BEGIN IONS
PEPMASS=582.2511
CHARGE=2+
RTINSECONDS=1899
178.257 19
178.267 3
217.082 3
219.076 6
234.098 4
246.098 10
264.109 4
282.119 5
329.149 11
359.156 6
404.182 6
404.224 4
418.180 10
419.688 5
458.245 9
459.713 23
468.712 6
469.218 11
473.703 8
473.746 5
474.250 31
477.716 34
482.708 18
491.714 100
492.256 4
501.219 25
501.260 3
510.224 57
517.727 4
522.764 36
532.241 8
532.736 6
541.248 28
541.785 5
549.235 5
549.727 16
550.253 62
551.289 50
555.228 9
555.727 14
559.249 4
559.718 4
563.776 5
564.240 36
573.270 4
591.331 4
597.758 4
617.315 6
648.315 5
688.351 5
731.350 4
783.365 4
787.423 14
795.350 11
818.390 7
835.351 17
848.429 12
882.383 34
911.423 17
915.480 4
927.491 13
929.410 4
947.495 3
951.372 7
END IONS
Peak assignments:
mz,ion
264.109,b3-H2O
282.119,b3
329.149,y2
418.180,b7(2+)
482.708,b8-H2O(2+)
491.714,b8(2+)
501.219,y7-H2O(2+)
510.224,y7(2+)
550.253,precursor-CH4SO(2+)
648.315,y4
731.350,y5-CH4SO
795.350,y5
835.351,b7
882.383,y6
Proposed peptide: GSHSM[Oxidation]RYFY - high
Modifications: oxidation on M5 | Mass error: +0.9 ppm | Matched intensity: 40% | From protein: HLA class I histocompatibility antigen, B alpha chain (HLA-B, P01889) | Species: Homo sapiens

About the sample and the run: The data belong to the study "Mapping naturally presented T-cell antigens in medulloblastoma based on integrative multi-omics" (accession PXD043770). Origin (species): Homo sapiens. Recorded for this sample: material: brain tumor tissue; clinical group: medulloblastoma; extract: HLA class I immunoprecipitation (W6/32). The experiment did not involve protease digestion of the sample. Spectra from Orbitrap Fusion Lumos, fragmentation method CID.